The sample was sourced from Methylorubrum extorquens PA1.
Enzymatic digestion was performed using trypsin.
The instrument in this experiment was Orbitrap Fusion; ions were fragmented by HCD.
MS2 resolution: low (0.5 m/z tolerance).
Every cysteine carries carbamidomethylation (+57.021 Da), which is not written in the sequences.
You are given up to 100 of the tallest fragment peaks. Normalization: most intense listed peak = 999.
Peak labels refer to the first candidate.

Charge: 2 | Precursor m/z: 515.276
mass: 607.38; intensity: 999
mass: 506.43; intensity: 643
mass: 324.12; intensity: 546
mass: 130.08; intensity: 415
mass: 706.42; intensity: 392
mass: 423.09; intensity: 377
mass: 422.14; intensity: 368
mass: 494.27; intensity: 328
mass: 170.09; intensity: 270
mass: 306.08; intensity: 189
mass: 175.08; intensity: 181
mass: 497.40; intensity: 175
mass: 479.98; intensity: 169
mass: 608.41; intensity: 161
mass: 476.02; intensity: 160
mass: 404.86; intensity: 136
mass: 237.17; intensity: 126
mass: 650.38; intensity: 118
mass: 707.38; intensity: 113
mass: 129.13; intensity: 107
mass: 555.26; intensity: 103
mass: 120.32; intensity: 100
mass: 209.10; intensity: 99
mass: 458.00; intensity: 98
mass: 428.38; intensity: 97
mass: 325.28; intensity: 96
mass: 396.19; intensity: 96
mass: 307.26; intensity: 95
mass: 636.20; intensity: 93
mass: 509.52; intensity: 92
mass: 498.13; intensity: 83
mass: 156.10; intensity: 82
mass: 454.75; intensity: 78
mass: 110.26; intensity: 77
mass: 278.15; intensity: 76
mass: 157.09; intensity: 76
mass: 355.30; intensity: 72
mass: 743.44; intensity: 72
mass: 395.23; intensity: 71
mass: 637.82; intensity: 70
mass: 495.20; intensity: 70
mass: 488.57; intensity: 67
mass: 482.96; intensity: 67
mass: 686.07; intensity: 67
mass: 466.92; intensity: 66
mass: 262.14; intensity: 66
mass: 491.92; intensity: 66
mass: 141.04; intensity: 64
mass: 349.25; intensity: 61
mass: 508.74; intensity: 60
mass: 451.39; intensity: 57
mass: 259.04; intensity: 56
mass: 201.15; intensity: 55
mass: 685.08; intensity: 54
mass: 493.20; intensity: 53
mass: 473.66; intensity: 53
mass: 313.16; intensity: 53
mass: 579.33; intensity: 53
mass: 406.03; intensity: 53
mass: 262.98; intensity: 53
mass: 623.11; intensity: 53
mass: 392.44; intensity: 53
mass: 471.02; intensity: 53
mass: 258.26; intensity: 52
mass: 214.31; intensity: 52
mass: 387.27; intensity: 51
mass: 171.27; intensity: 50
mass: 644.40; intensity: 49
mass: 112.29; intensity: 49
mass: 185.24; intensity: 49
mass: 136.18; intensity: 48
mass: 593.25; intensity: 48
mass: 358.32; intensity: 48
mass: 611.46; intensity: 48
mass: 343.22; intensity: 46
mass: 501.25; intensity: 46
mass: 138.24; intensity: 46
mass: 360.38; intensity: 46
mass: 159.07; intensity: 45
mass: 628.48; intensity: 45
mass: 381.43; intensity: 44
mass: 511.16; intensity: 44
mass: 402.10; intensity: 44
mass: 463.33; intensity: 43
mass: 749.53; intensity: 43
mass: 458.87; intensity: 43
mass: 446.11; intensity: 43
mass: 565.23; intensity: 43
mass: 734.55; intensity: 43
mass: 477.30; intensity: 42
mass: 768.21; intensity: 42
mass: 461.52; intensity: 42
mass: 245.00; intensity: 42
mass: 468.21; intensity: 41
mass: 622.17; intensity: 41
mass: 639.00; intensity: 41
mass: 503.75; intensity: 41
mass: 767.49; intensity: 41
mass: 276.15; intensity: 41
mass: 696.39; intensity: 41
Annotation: 175.08: y1 +R, 276.15: y2 +T, 494.27: y4 +AF, 607.38: y5 +I, 706.42: y6 +V, 422.14: y7++ +H, 479.98: y8++ +D, 324.12: b3 +ADH, 428.38: b8++, 306.08: b3-H2O, 159.07: a2, 423.09: b4 or y3, 506.43: precursor-H2O++, 495.20: y4 isotope, 608.41: y5 isotope, 707.38: y6 isotope
What it could be:
  ADHVIAFTR 0.99
Modifications: none; Formula: C46H72N14O13; Calculated mass: 1028.5403 Da; Matched intensity: 44%; Backbone bonds with an ion: 7 of 8; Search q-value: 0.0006; Order not fixed by the main ion series: A6-F7